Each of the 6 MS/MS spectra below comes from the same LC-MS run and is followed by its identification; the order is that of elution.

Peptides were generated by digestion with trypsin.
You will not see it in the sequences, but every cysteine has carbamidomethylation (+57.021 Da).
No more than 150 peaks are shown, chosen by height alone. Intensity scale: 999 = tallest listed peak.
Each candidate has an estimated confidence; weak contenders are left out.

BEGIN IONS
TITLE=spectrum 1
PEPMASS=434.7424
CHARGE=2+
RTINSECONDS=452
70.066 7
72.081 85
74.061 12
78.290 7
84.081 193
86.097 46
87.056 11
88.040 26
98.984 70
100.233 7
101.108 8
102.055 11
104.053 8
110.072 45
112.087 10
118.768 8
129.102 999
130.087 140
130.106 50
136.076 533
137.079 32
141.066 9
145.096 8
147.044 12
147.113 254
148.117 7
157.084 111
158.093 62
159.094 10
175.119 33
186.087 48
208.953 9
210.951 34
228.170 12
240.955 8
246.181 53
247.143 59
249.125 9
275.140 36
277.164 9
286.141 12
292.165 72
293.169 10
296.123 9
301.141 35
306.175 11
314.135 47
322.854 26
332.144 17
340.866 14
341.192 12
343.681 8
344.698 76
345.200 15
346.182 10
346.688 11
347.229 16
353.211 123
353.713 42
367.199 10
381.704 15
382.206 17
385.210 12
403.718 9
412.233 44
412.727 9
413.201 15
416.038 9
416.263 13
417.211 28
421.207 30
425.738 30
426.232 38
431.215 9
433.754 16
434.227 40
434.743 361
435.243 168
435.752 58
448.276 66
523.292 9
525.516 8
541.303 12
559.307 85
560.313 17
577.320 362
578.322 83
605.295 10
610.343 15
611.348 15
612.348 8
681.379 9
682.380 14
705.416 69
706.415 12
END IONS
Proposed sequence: YKETTVK, probability 99%
Molecular formula: C39H65N9O13
Bonds covered: 6 of 6
Assignments:
  72.081 V immonium
  74.061 T immonium
  84.081 K-NH3 immonium
  101.108 K immonium
  102.055 E immonium
  129.102 y1-H2O
  130.087 y1-NH3
  130.106 y1-H2O iso1
  136.076 Y immonium
  137.079 Y immonium iso1
  147.113 y1
  148.117 y1 iso1
  228.170 y2-H2O
  246.181 y2
  275.140 b2-NH3
  292.165 b2
  293.169 b2 iso1
  314.135 int ETT-H2O
  332.144 int ETT
  344.698 y6-NH3++
  345.200 y6-NH3++ iso1
  347.229 y3
  353.211 y6++
  353.713 y6++ iso1
  421.207 b3
  425.738 p-H2O++
  426.232 p-NH3++
  431.215 int ETTV
  434.743 p++
  435.243 p++ iso1
  448.276 y4
  559.307 y5-H2O
  560.313 y5-H2O iso1
  577.320 y5
  578.322 y5 iso1
  605.295 b5-H2O
  705.416 y6
  706.415 y6 iso1

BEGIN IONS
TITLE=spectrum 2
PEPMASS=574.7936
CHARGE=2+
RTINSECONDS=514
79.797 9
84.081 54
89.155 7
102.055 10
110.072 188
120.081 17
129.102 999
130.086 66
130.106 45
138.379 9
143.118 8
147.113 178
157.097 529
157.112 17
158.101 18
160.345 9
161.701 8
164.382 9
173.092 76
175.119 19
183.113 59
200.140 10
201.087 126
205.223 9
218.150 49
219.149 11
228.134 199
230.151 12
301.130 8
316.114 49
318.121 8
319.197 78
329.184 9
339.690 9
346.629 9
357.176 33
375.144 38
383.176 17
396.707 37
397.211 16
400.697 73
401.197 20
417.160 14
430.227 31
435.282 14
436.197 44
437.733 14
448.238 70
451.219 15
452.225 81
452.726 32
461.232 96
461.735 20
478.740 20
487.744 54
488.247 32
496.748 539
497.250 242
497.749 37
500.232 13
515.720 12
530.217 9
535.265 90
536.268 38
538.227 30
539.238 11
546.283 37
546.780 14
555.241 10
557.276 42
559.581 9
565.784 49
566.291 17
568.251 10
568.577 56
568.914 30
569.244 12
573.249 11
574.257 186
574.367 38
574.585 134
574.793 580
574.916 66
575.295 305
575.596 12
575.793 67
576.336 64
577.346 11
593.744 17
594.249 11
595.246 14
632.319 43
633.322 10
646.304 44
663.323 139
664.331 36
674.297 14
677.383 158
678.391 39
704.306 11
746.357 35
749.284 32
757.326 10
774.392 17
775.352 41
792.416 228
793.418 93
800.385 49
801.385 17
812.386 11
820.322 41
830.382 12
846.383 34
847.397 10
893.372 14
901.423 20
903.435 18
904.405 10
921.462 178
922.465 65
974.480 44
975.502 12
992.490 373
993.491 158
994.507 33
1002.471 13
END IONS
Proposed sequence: GVAEDTKETAK, probability 99%
Molecular formula: C47H81N13O20
Bonds covered: 9 of 10
Assignments:
  84.081 K-NH3 immonium
  102.055 E immonium
  129.102 a2
  130.086 y1-NH3
  130.106 a2 iso1
  147.113 y1
  157.097 b2
  158.101 b2 iso1
  173.092 int TA
  200.140 a3
  201.087 int AE
  218.150 y2
  228.134 b3
  230.151 int TK
  316.114 int AED
  319.197 y3
  329.184 a4
  357.176 b4
  396.707 y7++
  397.211 y7++ iso1
  417.160 int AEDT
  430.227 y4-H2O
  448.238 y4
  452.225 y8-H2O++
  452.726 y8-H2O++ iso1
  461.232 y8++
  461.735 y8++ iso1
  487.744 y9-H2O++
  488.247 y9-H2O++ iso1
  496.748 y9++
  497.250 y9++ iso1
  497.749 y9++ iso2
  546.283 y10++
  546.780 y10++ iso1
  555.241 b6-H2O
  565.784 p-H2O++
  574.793 p++
  575.295 p++ iso1
  575.793 p++ iso2
  677.383 y6
  678.391 y6 iso1
  774.392 y7-H2O
  792.416 y7
  793.418 y7 iso1
  812.386 b8-H2O
  830.382 b8
  903.435 y8-H2O
  921.462 y8
  922.465 y8 iso1
  974.480 y9-H2O
  992.490 y9
  993.491 y9 iso1
  1002.471 b10
Probably mixed in: RCTCNGATHQVTCR, charge 3, m/z 574.25; its peaks: y1 175.119, y3 436.197, y4 535.265, y5 663.323, b6 749.284, y6 800.385, b7 820.322

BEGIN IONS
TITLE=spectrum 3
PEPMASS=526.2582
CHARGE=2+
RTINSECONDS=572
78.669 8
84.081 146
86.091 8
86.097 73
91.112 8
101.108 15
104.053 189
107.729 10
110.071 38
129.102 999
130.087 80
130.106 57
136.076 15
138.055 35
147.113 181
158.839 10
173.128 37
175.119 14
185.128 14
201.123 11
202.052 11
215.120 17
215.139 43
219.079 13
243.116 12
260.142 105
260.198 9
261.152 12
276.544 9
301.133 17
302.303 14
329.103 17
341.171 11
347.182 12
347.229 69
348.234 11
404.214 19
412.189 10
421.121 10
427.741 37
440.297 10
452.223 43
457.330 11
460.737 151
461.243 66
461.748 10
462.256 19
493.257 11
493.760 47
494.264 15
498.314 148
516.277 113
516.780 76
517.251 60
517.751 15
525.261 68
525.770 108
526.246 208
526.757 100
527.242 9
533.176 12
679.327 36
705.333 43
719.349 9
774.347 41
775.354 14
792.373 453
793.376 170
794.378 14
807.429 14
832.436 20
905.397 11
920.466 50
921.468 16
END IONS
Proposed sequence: MKSNEDSLK, probability 99%
Molecular formula: C42H74N12O17S
Bonds covered: 6 of 8
Assignments:
  84.081 K-NH3 immonium
  86.097 L/I immonium
  101.108 K immonium
  104.053 M immonium
  129.102 y1-H2O
  130.087 y1-NH3
  130.106 y1-H2O iso1
  147.113 y1
  173.128 int SL-CO
  201.123 int SL
  243.116 b2-NH3
  260.142 b2
  260.198 y2
  347.229 y3
  348.234 y3 iso1
  452.223 y8-NH3++
  460.737 y8++
  461.243 y8++ iso1
  461.748 y8++ iso2
  462.256 y4
  517.251 p-H2O++
  517.751 p-H2O++ iso1
  792.373 y7
  793.376 y7 iso1
  794.378 y7 iso2
  905.397 b8
  920.466 y8
  921.468 y8 iso1

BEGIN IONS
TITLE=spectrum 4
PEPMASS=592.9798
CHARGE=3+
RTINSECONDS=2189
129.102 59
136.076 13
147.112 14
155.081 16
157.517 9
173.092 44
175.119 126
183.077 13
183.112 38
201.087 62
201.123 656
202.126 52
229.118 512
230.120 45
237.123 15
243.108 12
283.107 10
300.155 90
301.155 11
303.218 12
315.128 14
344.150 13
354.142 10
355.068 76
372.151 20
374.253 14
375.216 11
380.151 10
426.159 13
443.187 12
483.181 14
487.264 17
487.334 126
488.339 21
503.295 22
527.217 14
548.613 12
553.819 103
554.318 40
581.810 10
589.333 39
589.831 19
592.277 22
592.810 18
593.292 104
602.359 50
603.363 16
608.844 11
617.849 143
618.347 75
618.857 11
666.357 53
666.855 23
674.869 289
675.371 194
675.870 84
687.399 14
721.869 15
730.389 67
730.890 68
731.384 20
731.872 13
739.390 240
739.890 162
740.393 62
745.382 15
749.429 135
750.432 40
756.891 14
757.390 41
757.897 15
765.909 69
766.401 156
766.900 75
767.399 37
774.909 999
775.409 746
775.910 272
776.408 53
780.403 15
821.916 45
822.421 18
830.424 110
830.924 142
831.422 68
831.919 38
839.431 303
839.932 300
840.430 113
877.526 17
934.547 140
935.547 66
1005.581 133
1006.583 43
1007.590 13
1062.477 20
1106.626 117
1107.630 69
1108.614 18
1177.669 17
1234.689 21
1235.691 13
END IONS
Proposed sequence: VEAENGATAGKFDLAKR, probability 99%
Molecular formula: C76H125N23O26
Bonds covered: 15 of 16
Assignments:
  155.081 int AT-H2O
  173.092 int AT
  175.119 y1
  183.077 int EA-H2O
  201.087 int EA
  201.123 a2
  202.126 a2 iso1
  229.118 b2
  230.120 b2 iso1
  243.108 int NGA
  300.155 b3
  315.128 int AEN
  372.151 int AENG
  374.253 y3
  375.216 y6++
  487.334 y4
  488.339 y4 iso1
  503.295 y9++
  553.819 y10++
  554.318 y10++ iso1
  589.333 y11++
  589.831 y11++ iso1
  602.359 y5
  603.363 y5 iso1
  608.844 y12-H2O++
  617.849 y12++
  618.347 y12++ iso1
  666.357 y13-NH3++
  666.855 y13-NH3++ iso1
  674.869 y13++
  675.371 y13++ iso1
  675.870 y13++ iso2
  730.389 y14-H2O++
  730.890 y14-H2O++ iso1
  739.390 y14++
  739.890 y14++ iso1
  740.393 y14++ iso2
  749.429 y6
  750.432 y6 iso1
  765.909 y15-H2O++
  766.401 y15-NH3++
  766.900 y15-NH3++ iso1
  767.399 y15-NH3++ iso2
  774.909 y15++
  775.409 y15++ iso1
  775.910 y15++ iso2
  776.408 y15++ iso3
  830.424 y16-H2O++
  830.924 y16-NH3++
  831.422 y16-NH3++ iso1
  831.919 y16-NH3++ iso2
  839.431 y16++
  839.932 y16++ iso1
  840.430 y16++ iso2
  877.526 y7
  934.547 y8
  935.547 y8 iso1
  1005.581 y9
  1006.583 y9 iso1
  1007.590 y9 iso2
  1106.626 y10
  1107.630 y10 iso1
  1177.669 y11
  1234.689 y12
  1235.691 y12 iso1

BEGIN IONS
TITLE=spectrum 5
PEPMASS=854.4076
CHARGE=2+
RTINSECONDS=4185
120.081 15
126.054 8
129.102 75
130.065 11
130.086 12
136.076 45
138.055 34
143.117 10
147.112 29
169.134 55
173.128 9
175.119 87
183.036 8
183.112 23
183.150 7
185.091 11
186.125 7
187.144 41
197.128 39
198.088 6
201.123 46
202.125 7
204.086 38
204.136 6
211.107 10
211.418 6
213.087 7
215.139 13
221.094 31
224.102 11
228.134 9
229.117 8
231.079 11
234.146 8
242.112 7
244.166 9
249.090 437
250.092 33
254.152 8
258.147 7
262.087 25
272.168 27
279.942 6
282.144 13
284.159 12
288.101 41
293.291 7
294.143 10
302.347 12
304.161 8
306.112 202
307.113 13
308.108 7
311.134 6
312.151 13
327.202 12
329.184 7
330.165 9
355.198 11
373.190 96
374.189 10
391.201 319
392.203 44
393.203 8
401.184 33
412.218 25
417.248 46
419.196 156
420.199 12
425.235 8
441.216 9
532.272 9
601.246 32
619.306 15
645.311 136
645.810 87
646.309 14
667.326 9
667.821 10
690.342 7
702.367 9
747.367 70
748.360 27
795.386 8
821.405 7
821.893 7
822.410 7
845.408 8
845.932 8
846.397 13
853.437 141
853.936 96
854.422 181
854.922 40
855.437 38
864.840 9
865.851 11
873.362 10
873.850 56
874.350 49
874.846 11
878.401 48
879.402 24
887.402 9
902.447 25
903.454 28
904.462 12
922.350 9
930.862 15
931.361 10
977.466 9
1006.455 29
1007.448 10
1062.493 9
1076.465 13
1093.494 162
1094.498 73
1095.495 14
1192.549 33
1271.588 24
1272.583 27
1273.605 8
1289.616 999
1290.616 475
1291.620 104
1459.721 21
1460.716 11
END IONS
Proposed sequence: M[+15.9949]TGIPVSQMGASDIER, probability 99%
Molecular formula: C69H118N20O26S2
Bonds covered: 13 of 15
Assignments:
  169.134 int PV-CO
  175.119 y1
  185.091 b2-CH4SO
  197.128 int PV
  201.123 int DI-CO
  202.125 int DI-CO iso1
  221.094 a2
  229.117 int DI
  231.079 b2-H2O
  242.112 b3-CH4SO
  249.090 b2
  250.092 b2 iso1
  284.159 int PVS
  288.101 b3-H2O
  304.161 y2
  306.112 b3
  307.113 b3 iso1
  355.198 b4-CH4SO
  391.201 a4
  392.203 a4 iso1
  393.203 a4 iso2
  401.184 b4-H2O
  412.218 int PVSQ
  417.248 y3
  419.196 b4
  420.199 b4 iso1
  532.272 y4
  619.306 y5
  645.311 y12++
  645.810 y12++ iso1
  646.309 y12++ iso2
  690.342 y6
  747.367 y7
  822.410 p-CH4SO++
  845.408 p-H2O++
  878.401 y8
  879.402 y8 iso1
  1006.455 y9
  1076.465 y10-NH3
  1093.494 y10
  1094.498 y10 iso1
  1095.495 y10 iso2
  1272.583 y12-NH3
  1289.616 y12
  1290.616 y12 iso1
  1291.620 y12 iso2
  1459.721 y14
  1460.716 y14 iso1

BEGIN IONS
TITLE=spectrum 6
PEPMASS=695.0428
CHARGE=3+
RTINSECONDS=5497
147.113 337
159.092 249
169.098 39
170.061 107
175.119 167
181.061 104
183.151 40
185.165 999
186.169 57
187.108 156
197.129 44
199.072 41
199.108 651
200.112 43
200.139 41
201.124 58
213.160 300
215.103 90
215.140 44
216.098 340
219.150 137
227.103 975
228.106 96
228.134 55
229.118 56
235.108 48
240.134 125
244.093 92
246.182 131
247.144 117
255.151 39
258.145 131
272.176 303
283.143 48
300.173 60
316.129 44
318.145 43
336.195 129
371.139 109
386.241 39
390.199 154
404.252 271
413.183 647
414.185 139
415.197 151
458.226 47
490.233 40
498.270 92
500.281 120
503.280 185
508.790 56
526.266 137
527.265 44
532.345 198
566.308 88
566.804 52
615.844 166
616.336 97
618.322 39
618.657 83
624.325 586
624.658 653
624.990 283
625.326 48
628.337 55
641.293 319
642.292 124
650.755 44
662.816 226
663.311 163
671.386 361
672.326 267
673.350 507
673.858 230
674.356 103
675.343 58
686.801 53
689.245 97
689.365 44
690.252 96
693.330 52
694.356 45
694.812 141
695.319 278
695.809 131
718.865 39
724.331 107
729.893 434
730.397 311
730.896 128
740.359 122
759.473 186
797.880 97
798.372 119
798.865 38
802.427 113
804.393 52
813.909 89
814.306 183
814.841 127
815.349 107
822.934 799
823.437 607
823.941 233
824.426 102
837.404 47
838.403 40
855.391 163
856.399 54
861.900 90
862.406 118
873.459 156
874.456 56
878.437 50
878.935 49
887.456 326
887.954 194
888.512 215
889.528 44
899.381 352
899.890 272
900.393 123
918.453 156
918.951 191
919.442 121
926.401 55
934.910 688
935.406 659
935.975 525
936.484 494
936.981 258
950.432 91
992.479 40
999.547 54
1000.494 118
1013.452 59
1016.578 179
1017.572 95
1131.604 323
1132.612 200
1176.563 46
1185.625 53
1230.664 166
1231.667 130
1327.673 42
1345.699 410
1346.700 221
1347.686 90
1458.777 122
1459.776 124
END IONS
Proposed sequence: LVPEWIDVDQENLKGTVK, probability 99%
Molecular formula: C94H151N23O30
Bonds covered: 14 of 17
Assignments:
  147.113 y1
  159.092 W immonium
  185.165 a2
  186.169 a2 iso1
  213.160 b2
  240.134 int GTV-H2O
  246.182 y2
  258.145 int GTV
  386.241 y4-H2O
  404.252 y4
  413.183 int PEW
  414.185 int PEW iso1
  415.197 int WID
  500.281 y9-NH3++
  508.790 y9++
  526.266 int PEWI
  527.265 int PEWI iso1
  532.345 y5
  566.308 y10++
  615.844 y11++
  624.325 y16+++
  624.658 y16+++ iso1
  624.990 y16+++ iso2
  625.326 y16+++ iso3
  641.293 int PEWID
  642.292 int PEWID iso1
  673.350 y12++
  673.858 y12++ iso1
  674.356 y12++ iso2
  689.365 p-NH3+++
  729.893 y13++
  730.397 y13++ iso1
  730.896 y13++ iso2
  740.359 int PEWIDV
  759.473 y7
  822.934 y14++
  823.437 y14++ iso1
  823.941 y14++ iso2
  878.437 y15-H2O++
  878.935 y15-H2O++ iso1
  887.456 y15++
  887.954 y15++ iso1
  888.512 y8
  935.975 y16++
  936.484 y16++ iso1
  936.981 y16++ iso2
  999.547 y9-NH3
  1016.578 y9
  1131.604 y10
  1132.612 y10 iso1
  1230.664 y11
  1231.667 y11 iso1
  1327.673 y12-H2O
  1345.699 y12
  1346.700 y12 iso1
  1458.777 y13
  1459.776 y13 iso1